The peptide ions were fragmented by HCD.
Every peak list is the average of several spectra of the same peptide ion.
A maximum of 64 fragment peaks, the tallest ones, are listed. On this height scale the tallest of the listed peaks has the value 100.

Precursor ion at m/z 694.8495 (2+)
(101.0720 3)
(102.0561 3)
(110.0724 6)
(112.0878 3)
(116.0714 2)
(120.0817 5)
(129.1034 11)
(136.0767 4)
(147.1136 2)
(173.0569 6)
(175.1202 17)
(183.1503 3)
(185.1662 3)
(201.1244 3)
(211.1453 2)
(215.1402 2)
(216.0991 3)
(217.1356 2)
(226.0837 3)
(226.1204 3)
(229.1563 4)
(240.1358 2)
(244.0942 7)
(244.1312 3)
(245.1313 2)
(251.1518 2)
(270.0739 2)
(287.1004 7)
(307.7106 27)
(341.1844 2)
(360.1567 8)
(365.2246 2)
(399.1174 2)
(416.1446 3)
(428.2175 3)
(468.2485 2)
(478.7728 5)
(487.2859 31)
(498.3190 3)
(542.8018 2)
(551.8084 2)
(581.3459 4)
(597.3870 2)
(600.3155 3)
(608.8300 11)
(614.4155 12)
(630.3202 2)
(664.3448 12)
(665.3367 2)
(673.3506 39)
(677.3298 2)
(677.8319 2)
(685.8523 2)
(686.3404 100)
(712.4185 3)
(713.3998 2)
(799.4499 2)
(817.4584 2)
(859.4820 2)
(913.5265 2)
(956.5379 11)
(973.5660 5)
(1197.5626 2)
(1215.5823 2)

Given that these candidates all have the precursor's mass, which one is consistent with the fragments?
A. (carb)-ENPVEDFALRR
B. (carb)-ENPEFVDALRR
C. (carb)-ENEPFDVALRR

C: (carb)-ENEPFDVALRR. The counts of b and y ions that match are 5 for A, 6 for B and 11 for C.

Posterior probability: 99%
Annotation: 102.0561 immonium E | 112.0878 immonium R-NH3 | 120.0817 immonium F | 173.0569 b1 | 175.1202 y1 | 216.0991 internal NE-CO | 217.1356 internal PF-CO | 226.0837 internal NE-H2O | 244.0942 internal NE | 245.1313 internal PF | 270.0739 b2-NH3 | 287.1004 b2 | 307.7106 y5++ | 360.1567 internal PFD | 365.2246 y6++ | 399.1174 b3-NH3 | 416.1446 b3 | 478.7728 y8-NH3++ | 487.2859 y8++ | 498.3190 y4-NH3 | 542.8018 y9-H2O++ | 551.8084 y9++ | 597.3870 y5-NH3 | 600.3155 y10-NH3++ | 608.8300 y10++ | 614.4155 y5 | 685.8523 precursor-H2O++ | 686.3404 precursor-NH3++ | 712.4185 y6-NH3 | 859.4820 y7-NH3 | 956.5379 y8-NH3 | 973.5660 y8 | 1197.5626 b10-NH3